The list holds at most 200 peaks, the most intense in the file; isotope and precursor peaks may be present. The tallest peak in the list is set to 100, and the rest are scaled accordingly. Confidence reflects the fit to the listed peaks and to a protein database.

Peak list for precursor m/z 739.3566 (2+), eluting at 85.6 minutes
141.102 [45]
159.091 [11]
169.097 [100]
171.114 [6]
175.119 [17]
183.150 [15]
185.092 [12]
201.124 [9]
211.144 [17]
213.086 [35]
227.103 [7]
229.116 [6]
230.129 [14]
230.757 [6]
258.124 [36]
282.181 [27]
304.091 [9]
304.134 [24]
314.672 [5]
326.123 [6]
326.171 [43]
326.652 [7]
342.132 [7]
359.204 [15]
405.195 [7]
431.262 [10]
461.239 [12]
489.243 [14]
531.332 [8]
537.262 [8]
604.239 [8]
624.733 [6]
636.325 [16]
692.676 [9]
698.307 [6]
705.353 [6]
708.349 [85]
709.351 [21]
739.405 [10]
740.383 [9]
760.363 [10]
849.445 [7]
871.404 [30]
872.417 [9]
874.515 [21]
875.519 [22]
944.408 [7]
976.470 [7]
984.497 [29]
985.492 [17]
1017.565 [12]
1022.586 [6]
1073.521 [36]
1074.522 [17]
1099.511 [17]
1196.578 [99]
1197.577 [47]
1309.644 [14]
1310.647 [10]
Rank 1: WAFPC(+57.02)GTWLPSR - high
Formula: C70H96N18O16S | Precursor mass error: +1.0 ppm | Bonds covered: 5 of 11 | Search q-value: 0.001 | Protein: L-aminoadipate-semialdehyde dehydrogenase-phosphopantetheinyl transferase (AASDHPPT, A0A3Q1LL63) | Position in protein: 19-30 | Order not shown by the fragments: W1-A2, C5-L9, P10-S11
Peak identities:
ion	m/z
y(1)	175.119
y(3)	359.204
y(8)	976.470
y(9)	1073.521
y(9)++	537.262
b(2)	258.124
b(3)	405.195
a(2)	230.129
Imm-W	159.091
y(9) M+1	1074.522
Further peaks fit a co-eluting peptide: APLPDLYPFGTMR/2 at m/z 739.38, with b(2) 169.097, b(3) 282.181, y(6) 708.349, y(8) 984.497, y(10) 1196.578

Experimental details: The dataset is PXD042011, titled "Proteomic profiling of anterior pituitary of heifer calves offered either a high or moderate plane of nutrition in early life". Sample source (organism): Bos taurus. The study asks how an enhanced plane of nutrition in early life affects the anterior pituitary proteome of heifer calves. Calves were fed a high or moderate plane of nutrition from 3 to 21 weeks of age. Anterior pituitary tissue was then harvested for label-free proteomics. Sample conditions: material: anterior pituitary; time: 21 weeks of age. The peptides result from digestion with trypsin. The mass spectrometer used was Q Exactive HF, with HCD as the fragmentation method.